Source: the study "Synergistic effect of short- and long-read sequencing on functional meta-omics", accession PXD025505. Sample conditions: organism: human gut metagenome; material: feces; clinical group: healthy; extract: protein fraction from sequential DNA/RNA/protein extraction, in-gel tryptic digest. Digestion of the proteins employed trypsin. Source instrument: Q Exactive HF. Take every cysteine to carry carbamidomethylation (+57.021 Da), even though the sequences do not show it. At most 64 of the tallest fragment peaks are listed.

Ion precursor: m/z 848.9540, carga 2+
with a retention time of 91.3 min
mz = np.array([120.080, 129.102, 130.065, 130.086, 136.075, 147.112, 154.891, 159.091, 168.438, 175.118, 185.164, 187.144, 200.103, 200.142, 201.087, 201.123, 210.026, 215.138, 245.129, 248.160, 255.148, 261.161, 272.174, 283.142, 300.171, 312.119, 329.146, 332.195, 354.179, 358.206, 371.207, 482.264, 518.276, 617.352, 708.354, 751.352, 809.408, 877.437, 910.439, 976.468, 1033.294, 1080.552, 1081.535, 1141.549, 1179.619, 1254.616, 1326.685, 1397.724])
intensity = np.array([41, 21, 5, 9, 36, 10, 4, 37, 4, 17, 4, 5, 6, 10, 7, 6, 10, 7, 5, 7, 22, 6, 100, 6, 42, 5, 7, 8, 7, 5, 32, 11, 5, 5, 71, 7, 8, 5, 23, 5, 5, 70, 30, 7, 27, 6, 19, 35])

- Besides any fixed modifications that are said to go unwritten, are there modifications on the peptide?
  No, there is none to report.

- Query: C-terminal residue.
  Lysine, K.

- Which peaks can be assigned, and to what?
  120.080 imm F, 129.102 y1-H2O, 130.086 y1-NH3, 147.112 y1, 159.091 imm W, 187.144 internal IT-CO, 215.138 internal IT, 248.160 y2, 272.174 a2, 300.171 b2, 332.195 internal IAF, 371.207 b3, 482.264 y4, 518.276 b4, 617.352 b5, 708.354 y6, 809.408 y7, 910.439 y8, 1080.552 y10, 1179.619 y11, 1326.685 y12, 1397.724 y13

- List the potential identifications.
  * WIAFVGITTPESFTK [firm, 99%]

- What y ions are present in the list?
  y1, y2, y4, y6, y7, y8, y10, y11, y12 and y13.

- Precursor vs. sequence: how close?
  Calculated m/z 848.9509 implies an error of +3.7 ppm.

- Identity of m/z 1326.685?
  m/z 1326.685 is identified as y12, representing the last 12 residues (FVGITTPESFTK), charge 1+.